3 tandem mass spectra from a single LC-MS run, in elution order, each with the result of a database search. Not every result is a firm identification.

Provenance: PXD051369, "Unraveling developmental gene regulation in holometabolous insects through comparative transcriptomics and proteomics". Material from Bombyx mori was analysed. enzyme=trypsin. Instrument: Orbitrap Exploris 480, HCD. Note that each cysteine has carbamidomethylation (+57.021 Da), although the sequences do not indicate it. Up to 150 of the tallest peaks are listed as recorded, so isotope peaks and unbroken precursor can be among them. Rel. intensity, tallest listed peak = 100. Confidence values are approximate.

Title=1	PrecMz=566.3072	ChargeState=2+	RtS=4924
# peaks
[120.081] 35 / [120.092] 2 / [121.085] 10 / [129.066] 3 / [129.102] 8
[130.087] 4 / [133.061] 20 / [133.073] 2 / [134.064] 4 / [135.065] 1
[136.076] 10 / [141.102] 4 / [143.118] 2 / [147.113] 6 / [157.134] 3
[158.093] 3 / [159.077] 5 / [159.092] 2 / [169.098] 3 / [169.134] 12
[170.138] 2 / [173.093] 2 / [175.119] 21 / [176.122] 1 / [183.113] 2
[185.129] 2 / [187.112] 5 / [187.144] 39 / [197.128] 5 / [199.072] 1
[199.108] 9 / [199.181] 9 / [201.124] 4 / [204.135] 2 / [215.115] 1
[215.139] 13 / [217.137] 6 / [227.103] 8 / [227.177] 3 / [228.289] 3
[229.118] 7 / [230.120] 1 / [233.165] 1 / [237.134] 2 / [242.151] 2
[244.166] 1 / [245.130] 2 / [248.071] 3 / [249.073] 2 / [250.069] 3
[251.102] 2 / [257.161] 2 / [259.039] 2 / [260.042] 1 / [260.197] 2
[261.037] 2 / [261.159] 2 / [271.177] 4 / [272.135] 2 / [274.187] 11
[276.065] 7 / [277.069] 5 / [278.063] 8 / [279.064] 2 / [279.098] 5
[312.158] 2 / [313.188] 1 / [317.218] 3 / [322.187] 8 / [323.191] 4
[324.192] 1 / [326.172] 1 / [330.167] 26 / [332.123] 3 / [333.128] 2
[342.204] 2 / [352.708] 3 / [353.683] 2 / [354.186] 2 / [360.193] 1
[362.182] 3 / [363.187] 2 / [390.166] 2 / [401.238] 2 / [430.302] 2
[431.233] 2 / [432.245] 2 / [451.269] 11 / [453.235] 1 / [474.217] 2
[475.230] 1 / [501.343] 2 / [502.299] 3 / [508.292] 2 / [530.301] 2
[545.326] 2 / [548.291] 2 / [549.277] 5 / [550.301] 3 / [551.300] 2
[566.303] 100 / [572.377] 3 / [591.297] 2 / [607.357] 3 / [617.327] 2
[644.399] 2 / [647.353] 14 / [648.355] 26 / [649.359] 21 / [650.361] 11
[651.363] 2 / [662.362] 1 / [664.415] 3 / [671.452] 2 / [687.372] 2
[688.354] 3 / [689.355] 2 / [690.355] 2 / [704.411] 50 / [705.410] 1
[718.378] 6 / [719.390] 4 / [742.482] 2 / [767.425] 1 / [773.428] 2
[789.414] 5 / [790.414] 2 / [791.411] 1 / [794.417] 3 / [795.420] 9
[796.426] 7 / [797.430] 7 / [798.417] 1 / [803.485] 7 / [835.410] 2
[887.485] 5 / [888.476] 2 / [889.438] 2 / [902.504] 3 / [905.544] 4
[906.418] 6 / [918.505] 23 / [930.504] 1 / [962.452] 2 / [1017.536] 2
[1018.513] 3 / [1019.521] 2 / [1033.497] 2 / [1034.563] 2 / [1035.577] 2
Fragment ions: 129.102 = y1-H2O, 130.087 = y1-NH3, 147.113 = y1, 217.137 = a2, 245.130 = b2, 260.197 = y2, 317.218 = y3, 432.245 = y4, 545.326 = y5, 566.303 = p^2, 644.399 = y6, 773.428 = y7, 887.485 = y8, 1018.513 = y9, 1019.521 = y9 13C
Proposed peptide: LMNEVLN[Deamidated]GIK, probability 45%; else IMNEVLN[Deamidated]GIK, probability 45%
These differ only by I and L, which have the same mass.

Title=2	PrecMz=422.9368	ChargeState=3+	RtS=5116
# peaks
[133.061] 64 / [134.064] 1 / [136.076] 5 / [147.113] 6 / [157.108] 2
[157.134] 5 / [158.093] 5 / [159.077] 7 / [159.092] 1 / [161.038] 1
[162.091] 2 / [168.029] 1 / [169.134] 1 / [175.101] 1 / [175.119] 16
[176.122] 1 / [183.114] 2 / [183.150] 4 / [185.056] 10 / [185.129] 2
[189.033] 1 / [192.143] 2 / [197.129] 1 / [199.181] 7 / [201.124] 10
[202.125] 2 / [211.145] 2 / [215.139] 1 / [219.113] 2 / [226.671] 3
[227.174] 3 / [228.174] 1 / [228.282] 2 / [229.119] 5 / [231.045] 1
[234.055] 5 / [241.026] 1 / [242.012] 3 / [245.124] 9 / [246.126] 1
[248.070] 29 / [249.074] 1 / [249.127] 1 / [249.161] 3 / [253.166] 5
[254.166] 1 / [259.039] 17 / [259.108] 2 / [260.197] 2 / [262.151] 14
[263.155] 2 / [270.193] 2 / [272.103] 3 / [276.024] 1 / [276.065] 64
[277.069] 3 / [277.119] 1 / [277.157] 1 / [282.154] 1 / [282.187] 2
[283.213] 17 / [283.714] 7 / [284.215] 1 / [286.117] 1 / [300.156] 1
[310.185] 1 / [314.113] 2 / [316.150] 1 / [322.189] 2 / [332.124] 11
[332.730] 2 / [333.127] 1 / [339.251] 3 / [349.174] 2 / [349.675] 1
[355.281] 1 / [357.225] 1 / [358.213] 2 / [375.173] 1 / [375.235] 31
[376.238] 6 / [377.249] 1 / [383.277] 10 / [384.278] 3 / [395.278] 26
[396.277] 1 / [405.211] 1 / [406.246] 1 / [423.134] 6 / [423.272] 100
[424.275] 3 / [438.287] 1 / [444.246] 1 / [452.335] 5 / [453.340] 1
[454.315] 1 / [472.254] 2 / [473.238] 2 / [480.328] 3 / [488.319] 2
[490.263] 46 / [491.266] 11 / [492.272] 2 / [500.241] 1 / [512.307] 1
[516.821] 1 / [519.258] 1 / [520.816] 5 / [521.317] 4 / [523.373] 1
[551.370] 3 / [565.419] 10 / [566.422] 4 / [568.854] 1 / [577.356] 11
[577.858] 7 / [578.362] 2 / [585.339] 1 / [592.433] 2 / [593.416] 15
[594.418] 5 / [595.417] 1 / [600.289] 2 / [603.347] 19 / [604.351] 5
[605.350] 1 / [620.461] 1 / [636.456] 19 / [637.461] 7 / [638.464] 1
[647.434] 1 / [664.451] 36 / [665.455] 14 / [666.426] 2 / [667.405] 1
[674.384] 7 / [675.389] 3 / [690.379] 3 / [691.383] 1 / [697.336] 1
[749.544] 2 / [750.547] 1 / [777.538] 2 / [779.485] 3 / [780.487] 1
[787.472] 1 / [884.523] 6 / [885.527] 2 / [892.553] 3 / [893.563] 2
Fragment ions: 157.108 = y1-H2O, 158.093 = y1-NH3, 175.119 = y1, 176.122 = y1 13C, 192.143 = b3^2, 199.181 = a2, 227.174 = b2, 245.124 = y2-NH3, 246.126 = y2-NH3 13C, 262.151 = y2, 263.155 = y2 13C, 300.156 = internal ALD, 316.150 = internal DLS, 332.730 = b6^2, 355.281 = a3, 357.225 = y3-H2O, 358.213 = y3-NH3, 375.235 = y3, 376.238 = y3 13C, 383.277 = b3, 384.278 = b3 13C, 452.335 = a4, 453.340 = a4 13C, 472.254 = y4-H2O, 473.238 = y4-NH3, 480.328 = b4, 490.263 = y4, 491.266 = y4 13C, 492.272 = y4 13C2, 512.307 = y9-NH3^2, 520.816 = y9^2, 521.317 = y9^2 13C, 565.419 = a5, 566.422 = a5 13C, 577.356 = y10^2, 577.858 = y10^2 13C, 578.362 = y10^2 13C2, 585.339 = y5-H2O, 593.416 = b5, 594.418 = b5 13C, 595.417 = b5 13C2, 603.347 = y5, 604.351 = y5 13C, 605.350 = y5 13C2, 636.456 = a6, 637.461 = a6 13C, 638.464 = a6 13C2, 664.451 = b6, 665.455 = b6 13C, 674.384 = y6, 675.389 = y6 13C, 749.544 = a7, 750.547 = a7 13C, 777.538 = b7, 787.472 = y7, 884.523 = y8, 885.527 = y8 13C, 892.553 = b8, 893.563 = b8 13C
Proposed peptide: LLRPIALDLSR, probability 99%
Error: +5.2 ppm | Intensity explained: 43% | Bond coverage: 10 of 10

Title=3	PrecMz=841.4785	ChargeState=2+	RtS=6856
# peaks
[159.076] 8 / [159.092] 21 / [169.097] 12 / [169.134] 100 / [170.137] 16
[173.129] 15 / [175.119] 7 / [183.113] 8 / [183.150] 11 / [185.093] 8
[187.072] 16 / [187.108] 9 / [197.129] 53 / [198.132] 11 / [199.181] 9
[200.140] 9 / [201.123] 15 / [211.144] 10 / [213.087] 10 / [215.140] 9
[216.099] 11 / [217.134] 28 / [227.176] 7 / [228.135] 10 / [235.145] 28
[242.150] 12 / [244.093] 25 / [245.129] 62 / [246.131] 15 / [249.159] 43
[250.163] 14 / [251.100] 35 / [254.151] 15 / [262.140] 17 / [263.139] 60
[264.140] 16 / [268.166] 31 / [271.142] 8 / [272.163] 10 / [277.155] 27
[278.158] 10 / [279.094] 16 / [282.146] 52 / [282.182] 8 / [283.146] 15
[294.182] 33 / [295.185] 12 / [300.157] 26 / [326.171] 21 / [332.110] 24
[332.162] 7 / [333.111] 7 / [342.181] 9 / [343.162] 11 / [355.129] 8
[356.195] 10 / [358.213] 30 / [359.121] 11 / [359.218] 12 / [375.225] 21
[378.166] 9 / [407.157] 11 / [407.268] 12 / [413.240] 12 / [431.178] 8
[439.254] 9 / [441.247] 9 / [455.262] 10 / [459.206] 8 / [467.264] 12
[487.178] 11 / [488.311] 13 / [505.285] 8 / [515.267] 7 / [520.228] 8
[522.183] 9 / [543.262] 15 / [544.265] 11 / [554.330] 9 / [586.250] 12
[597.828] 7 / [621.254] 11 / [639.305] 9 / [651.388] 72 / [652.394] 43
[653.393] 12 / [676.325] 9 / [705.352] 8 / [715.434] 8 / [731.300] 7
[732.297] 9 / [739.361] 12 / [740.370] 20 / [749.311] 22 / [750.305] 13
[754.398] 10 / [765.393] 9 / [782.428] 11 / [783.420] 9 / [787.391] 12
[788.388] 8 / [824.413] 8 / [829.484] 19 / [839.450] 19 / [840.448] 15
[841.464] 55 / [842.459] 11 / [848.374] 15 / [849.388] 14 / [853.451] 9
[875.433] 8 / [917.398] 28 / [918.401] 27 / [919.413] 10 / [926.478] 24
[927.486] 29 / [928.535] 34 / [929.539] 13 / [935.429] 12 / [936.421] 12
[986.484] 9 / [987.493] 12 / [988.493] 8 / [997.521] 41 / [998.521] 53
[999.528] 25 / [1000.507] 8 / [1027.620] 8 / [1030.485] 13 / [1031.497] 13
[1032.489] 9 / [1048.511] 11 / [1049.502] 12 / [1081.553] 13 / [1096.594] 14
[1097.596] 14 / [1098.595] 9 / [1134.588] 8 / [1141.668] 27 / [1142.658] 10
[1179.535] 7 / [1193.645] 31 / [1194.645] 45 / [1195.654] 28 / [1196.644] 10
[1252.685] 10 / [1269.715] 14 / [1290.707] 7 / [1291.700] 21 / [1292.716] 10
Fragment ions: 159.076 = a2, 187.072 = b2, 262.140 = y2, 272.163 = a3, 282.146 = b3-H2O, 283.146 = b3-H2O 13C, 300.157 = b3, 375.225 = y3, 413.240 = b4, 488.311 = y4, 715.434 = y6, 754.398 = b7, 829.484 = y7, 928.535 = y8, 929.539 = y8 13C, 1027.620 = y9, 1081.553 = b10, 1141.668 = y10, 1194.645 = b11, 1195.654 = b11 13C, 1252.685 = y11-NH3, 1269.715 = y11, 1290.707 = b12-NH3
Proposed peptide: [Acetyl]-GSIIQNVVNNLIIDK, probability 90%
Error: +0.8 ppm | Intensity explained: 17% | Bond coverage: 12 of 14